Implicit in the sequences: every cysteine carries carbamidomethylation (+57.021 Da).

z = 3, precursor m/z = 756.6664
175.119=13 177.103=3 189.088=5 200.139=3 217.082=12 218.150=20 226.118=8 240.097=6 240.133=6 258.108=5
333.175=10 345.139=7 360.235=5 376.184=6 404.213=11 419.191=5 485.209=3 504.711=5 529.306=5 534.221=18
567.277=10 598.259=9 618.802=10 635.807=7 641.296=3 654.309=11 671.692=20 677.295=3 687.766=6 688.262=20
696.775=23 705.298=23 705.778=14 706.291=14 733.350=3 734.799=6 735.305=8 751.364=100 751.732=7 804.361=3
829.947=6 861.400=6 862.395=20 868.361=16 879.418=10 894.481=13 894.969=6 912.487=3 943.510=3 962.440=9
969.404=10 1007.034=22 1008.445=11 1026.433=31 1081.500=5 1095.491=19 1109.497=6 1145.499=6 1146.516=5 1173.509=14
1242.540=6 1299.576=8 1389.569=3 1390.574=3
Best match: GRAM(ox)SGEYTGFSEQPSYADAK (prob. 99%)
Mods: oxidation on M4
Calculated monoisotopic mass: 2266.9801 Da
Share of listed intensity explained: 67%
Bonds covered: 13 of 20
Source protein: ATP synthase gamma chain (atpG, Q0RDB3)
Location: 107-127
Taxon: Frankia alni
Neutral mass: 2266.977 Da
Residues the ladder does not order: G1-E7, A20-K21
Explained peaks: internal SE-CO (189.088), y2-H2O+ (200.139), internal SE (217.082), y2+ (218.150), internal QP (226.118), internal EQ-H2O (240.097), internal EQ (258.108), y3+ (333.175), internal SEQ (345.139), y7++ (376.184), y4+ (404.213), internal PSYA (419.191), b9++ (485.209), b10-H2O++ (504.711), internal PSYAD (534.221), y5+ (567.277), y12-H2O++ (641.296), y6+ (654.309), b7-NH3+ (688.262), b7+ (705.298), y7-H2O+ (733.350), y7+ (751.364), b8-CH4SO+ (804.361), y8-H2O+ (861.400), y8-NH3+ (862.395), b8+ (868.361), y8+ (879.418), b9+ (969.404), y9+ (1008.445), b10+ (1026.433), y10+ (1095.491), b11-CH4SO+ (1109.497), a11+ (1145.499), b11+ (1173.509), y11+ (1242.540), y12+ (1299.576), b13+ (1389.569), b13+ iso1 (1390.574)

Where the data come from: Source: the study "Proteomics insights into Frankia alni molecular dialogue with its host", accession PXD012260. Sample organism: Frankia alni ACN14a. Sample details: strain: ACN14a. Protease for the digest: trypsin. The mass spectrometer was Q Exactive.